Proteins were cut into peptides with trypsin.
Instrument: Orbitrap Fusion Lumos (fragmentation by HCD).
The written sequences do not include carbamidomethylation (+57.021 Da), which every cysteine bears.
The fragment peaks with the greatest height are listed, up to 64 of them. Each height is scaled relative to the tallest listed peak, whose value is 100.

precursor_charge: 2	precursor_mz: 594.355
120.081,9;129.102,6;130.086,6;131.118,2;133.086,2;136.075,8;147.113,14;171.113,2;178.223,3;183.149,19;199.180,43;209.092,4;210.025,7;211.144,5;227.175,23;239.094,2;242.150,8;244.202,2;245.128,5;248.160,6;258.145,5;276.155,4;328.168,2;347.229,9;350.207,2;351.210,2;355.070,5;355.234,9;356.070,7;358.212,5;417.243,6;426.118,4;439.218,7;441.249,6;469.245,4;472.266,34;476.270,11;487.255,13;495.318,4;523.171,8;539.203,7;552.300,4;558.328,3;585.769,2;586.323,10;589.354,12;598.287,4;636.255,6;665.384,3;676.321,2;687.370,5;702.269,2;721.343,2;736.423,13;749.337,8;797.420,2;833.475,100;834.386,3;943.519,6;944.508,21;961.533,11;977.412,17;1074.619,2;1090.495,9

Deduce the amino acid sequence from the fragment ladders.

For precursor m/z 594.355 and charge 2+: neutral mass 1186.695 Da.

y series, C-terminal end first, starting from the mass of water plus a proton (19.018):
y1 147.113: +128.095 = K
y2 248.160: +101.047 = T
y3 347.229: +99.069 = V
y4 476.270: +129.041 = E
y5 589.354: +113.084 = L/I
y6 736.423: +147.069 = F
y7 833.475: +97.052 = P
y8 961.533: +128.058 = Q
y9 1074.619: +113.086 = L/I
Interval from the last y ion to the full peptide (MH+): 113.08 = L/I

Stepping through the b ions from the N-terminus, beginning from a proton (1.007):
b2 227.175: +226.168 = perhaps L/I + L/I
b3 355.234: +128.059 = Q

The match is LLQPFLEVTK (calculated mass 1186.696 Da). The steps do not tell L from I, so the letters chosen there are not shown by the ladders.

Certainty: 99%
Explained peaks:
833.475 y7
199.180 a2
472.266 y8-H2O 2+
227.175 b2
944.508 y8-NH3
147.113 y1
487.255 int(PFLE)
736.423 y6
589.354 y5
961.533 y8
476.270 y4
586.323 int(PFLEV)
120.081 immonium F
355.234 b3
347.229 y3
242.150 int(LQ)
417.243 y7 2+
943.519 y8-H2O
129.102 y1-H2O
130.086 y1-NH3
248.160 y2
245.128 int(PF)
358.212 int(PFL)
687.370 int(PFLEVT)
1074.619 y9